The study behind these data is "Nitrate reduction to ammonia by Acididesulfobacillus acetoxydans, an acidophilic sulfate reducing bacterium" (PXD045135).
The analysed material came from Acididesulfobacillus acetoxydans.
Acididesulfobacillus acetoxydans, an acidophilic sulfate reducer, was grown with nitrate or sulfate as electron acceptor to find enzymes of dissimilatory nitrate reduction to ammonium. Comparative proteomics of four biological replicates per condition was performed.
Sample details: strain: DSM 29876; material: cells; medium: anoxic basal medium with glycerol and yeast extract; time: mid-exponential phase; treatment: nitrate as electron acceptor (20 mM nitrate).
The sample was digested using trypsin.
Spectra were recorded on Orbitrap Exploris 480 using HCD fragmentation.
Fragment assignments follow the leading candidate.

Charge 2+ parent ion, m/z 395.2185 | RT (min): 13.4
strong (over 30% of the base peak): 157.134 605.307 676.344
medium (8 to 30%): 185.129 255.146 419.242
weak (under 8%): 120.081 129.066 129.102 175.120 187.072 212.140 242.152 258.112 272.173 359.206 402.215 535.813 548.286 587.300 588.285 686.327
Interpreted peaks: 175.120 (y1) | 272.173 (y2) | 419.242 (y3) | 548.286 (y4) | 605.307 (y5) | 676.344 (y6) | 185.129 (b2) | 242.152 (b3) | 255.146 (y2-NH3) | 402.215 (y3-NH3) | 587.300 (y5-H2O) | 588.285 (y5-NH3) | 157.134 (a2) | 129.066 (AG internal) | 187.072 (GE internal) | 258.112 (AGE internal) | 120.081 (imm F)
Possible identities:
* LAGEFPR	very strong
Elemental formula: C36H56N10O10
Theoretical neutral mass: 788.4181 Da
Matched intensity: 98%
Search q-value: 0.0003
From protein: Metallo-beta-lactamase super protein (DEACI_0683, A0A8S0WLJ8)
Position in protein: 259-265
Taxon: Acididesulfobacillus acetoxydans
Measured neutral mass: 788.422 Da
Order not shown by the fragments: none